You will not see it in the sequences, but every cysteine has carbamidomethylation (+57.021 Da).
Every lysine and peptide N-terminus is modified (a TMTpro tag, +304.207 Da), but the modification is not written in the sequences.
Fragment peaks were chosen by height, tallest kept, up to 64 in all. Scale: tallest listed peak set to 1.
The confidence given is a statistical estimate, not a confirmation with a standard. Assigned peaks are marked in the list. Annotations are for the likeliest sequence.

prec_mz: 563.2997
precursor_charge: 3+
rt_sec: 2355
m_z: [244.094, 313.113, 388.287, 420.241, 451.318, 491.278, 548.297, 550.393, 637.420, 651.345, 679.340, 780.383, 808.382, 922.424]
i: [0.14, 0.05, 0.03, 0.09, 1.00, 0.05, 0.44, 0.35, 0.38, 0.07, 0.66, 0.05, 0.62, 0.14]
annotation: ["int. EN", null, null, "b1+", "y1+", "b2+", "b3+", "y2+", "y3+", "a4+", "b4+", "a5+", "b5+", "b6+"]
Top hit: DAGMENESVK, almost certain, 99%
PTMs: only the fixed ones
Molecular formula: C58[13C]14H120N14[15N]4O25S
Intensity explained: 98%
Bond coverage: 9 of 9
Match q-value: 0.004
Source protein: Leucine zipper protein 1 (LUZP1, Q86V48)
Residues whose order the peaks leave open: none

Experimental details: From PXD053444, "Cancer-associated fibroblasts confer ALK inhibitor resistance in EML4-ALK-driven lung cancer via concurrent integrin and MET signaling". The sample was sourced from Homo sapiens. The protease here was trypsin. Instrument: Q Exactive.